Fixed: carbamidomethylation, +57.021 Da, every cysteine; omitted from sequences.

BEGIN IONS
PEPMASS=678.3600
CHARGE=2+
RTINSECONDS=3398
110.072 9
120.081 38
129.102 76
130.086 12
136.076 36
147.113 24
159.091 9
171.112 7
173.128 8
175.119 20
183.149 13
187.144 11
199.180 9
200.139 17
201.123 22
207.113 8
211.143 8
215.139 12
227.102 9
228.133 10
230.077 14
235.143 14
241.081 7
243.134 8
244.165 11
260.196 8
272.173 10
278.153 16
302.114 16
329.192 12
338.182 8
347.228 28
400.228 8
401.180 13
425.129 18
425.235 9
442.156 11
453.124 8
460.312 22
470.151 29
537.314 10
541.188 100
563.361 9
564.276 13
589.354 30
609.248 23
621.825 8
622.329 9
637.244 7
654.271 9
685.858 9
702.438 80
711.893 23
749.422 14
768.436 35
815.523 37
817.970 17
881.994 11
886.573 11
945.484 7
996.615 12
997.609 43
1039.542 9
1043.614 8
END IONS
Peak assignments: 147.11 (y1 +K), 260.20 (y2 +L), 347.23 (y3 +S), 460.31 (y4 +I), 589.35 (y5 +E), 702.44 (y6 +I), 815.52 (y7 +I), 241.08 (b2 +(pyro)-QE), 470.15 (b4 +DN), 541.19 (b5 +A), 654.27 (b6 +I), 129.10 (y1-18), 130.09 (y1-17), 453.12 (b4-17), 637.24 (b6-17), 442.16 (a4)
Leading candidate: (pyro)-QEDNAIIEISLK (prob. 0.90)
Mods: cyclisation to pyroglutamate on the N-terminus | Mass error: +5.5 ppm | Bonds covered: 9 of 11 | From protein: Tetratricopeptide repeat protein 19, mitochondrial (TTC19, Q6DKK2) | Protein's organism: Homo sapiens | Order taken from the database: Q1-E2, D3-N4

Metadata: Sample: Homo sapiens. enzyme=trypsin. Spectra were acquired by HCD fragmentation.